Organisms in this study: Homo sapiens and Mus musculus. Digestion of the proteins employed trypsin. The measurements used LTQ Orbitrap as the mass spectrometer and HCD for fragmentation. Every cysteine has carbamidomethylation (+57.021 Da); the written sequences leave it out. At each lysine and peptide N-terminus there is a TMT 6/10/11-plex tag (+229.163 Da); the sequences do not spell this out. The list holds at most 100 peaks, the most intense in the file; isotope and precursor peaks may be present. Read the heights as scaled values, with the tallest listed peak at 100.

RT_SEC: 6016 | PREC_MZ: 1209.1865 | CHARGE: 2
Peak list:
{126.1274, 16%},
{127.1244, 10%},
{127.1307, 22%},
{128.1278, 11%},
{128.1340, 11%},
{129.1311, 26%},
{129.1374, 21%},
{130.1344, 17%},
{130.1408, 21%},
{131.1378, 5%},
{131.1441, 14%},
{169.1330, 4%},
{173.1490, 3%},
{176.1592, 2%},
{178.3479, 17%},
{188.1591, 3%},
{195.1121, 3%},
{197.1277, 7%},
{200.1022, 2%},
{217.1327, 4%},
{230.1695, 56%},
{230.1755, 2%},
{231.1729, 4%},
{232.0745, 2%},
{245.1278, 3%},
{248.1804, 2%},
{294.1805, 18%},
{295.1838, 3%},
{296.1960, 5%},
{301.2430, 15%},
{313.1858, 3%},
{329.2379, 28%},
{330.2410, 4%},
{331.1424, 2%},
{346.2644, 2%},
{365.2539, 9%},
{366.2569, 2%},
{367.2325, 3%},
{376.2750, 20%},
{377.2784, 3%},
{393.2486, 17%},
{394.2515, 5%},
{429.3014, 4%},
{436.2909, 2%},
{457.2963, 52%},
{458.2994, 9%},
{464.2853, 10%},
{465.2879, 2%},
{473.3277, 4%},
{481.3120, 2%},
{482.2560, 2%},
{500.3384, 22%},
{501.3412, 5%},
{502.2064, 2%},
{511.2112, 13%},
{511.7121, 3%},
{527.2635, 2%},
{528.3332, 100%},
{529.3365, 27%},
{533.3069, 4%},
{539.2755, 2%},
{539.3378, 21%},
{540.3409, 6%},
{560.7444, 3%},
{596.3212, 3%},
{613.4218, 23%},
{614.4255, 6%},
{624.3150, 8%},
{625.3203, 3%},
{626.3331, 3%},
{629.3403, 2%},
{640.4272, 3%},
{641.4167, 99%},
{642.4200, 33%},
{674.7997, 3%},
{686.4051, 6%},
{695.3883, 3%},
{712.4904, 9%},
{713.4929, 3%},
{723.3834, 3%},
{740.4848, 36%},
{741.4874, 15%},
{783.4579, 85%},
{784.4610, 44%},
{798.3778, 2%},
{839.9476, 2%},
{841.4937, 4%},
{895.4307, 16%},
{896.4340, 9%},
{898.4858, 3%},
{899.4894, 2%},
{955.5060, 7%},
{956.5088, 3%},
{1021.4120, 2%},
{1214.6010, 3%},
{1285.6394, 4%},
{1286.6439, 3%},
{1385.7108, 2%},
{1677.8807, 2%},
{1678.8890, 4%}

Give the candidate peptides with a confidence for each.
1) VQALVPPVVACVGDPFYK | 0.99

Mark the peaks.
- y1, 376.2750
- y2, 539.3378
- y3, 686.4051
- y4, 783.4579
- y5, 898.4858
- y6, 955.5060
- y8, 1214.6010
- y9, 1285.6394
- y13, 1677.8807
- b1, 329.2379
- b2, 457.2963
- b3, 528.3332
- b4, 641.4167
- b5, 740.4848
- a1, 301.2430
- a2, 429.3014
- a3, 500.3384
- a4, 613.4218
- a5, 712.4904
- internal VP-CO, 169.1330
- internal PP, 195.1121
- internal VP, 197.1277
- internal QA, 200.1022
- internal PF-CO, 217.1327
- internal AC, 232.0745
- internal PF, 245.1278
- internal VPP, 294.1805
- internal PVV, 296.1960
- internal QAL, 313.1858
- internal VAC, 331.1424
- internal PVVA, 367.2325
- internal VPPV, 393.2486
- internal PPVVA, 464.2853
- internal PVVAC, 527.2635
- internal PPVVAC, 624.3150
- internal PVVACV, 626.3331
- cleaved tag, 230.1695
- reporter ion, 126.1274
- reporter ion, 127.1244
- reporter ion, 127.1307
- reporter ion, 128.1278
- reporter ion, 128.1340
- reporter ion, 129.1311
- reporter ion, 129.1374
- reporter ion, 130.1344
- reporter ion, 130.1408
- reporter ion, 131.1378
- reporter ion, 131.1441
- cleaved tag iso1, 231.1729
- internal VPP iso1, 295.1838
- b1 iso1, 330.2410
- y1 iso1, 377.2784
- internal VPPV iso1, 394.2515
- b2 iso1, 458.2994
- internal PPVVA iso1, 465.2879
- a3 iso1, 501.3412
- b3 iso1, 529.3365
- y2 iso1, 540.3409
- a4 iso1, 614.4255
- internal PPVVAC iso1, 625.3203
- b4 iso1, 642.4200
- a5 iso1, 713.4929
- b5 iso1, 741.4874
- y4 iso1, 784.4610
- y5 iso1, 899.4894
- y6 iso1, 956.5088
- y9 iso1, 1286.6439

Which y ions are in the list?
y1, y2, y3, y4, y5, y6, y8, y9 and y13.

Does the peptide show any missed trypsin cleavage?
Count: 0.

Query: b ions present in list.
b1, b2, b3, b4 and b5.

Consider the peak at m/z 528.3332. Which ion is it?
That peak, m/z 528.3332, is b3: the first 3 residues (VQA), charge 1+.